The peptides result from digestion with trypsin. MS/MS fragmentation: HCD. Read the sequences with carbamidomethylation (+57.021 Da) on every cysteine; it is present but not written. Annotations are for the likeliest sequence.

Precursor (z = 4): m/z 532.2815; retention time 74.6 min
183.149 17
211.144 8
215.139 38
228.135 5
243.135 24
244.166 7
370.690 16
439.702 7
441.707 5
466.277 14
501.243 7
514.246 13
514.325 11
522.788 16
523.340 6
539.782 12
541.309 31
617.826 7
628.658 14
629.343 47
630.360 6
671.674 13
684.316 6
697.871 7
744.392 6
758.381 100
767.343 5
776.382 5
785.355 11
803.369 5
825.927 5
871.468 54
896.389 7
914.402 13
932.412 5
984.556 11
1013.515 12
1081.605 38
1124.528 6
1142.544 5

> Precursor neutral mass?
Neutral mass: 2125.097 Da; formula: (m/z − 1.00728) × 4.

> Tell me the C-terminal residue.
K, that is, lysine.

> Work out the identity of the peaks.
- y3, 466.277
- y4, 629.343
- y5, 758.381
- y6, 871.468
- y7, 984.556
- y8, 1081.605
- y8^2, 541.309
- y15^3, 628.658
- y16^3, 671.674
- b2, 243.135
- b10, 1142.544
- y5-18^2, 370.690
- y11-17^2, 697.871
- b9-18^2, 514.246
- b10-18, 1124.528
- a2, 215.139
- int. PL-28, 183.149
- int. PL, 211.144

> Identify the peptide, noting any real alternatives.
LQ[Deamidated]AYHTQTTPLIEYYRK (confidence 95%)

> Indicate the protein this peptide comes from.
Adenylate kinase 2, mitochondrial (AK2, P54819), residues 187 to 203.

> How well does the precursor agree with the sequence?
The computed m/z is 532.2784; the error is therefore +5.9 ppm.

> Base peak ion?
m/z 758.381 is y5: the last 5 residues (EYYRK), charge 1+.

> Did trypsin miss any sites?
1 missed, following R16.